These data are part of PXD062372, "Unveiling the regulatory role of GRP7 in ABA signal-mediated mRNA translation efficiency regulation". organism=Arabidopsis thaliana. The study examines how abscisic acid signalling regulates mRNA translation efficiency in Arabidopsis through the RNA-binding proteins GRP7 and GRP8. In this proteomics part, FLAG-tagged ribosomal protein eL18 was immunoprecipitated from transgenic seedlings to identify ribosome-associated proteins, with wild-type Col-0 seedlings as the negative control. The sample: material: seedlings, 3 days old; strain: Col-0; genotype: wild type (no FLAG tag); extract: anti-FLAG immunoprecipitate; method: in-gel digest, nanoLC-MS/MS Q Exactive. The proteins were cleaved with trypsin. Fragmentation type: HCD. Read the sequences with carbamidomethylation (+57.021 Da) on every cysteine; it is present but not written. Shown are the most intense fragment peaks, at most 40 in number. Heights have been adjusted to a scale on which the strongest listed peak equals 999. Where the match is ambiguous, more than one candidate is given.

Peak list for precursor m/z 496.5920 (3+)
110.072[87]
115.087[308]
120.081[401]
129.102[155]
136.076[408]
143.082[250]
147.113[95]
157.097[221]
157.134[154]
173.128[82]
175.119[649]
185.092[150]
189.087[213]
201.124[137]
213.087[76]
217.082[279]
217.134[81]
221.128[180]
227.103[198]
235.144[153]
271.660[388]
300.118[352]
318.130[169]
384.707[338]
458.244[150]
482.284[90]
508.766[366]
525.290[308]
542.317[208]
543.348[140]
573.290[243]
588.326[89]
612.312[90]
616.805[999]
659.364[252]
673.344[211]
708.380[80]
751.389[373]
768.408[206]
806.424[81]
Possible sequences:
  SAIAETFPEPNRR: 0.90
Theoretical neutral mass: 1486.7528 Da
Error: +0.9 ppm
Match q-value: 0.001
Neutral mass: 1486.754 Da
Order not shown by the fragments: S1-E5, P8-E9, P10-R12
Peaks accounted for: 120.081 = immonium F; 175.119 = y1; 271.660 = y4²⁺; 384.707 = y6²⁺; 458.244 = y7²⁺; 508.766 = y8²⁺; 525.290 = y4-NH3; 542.317 = y4; 573.290 = b6; 751.389 = y6-NH3; 768.408 = y6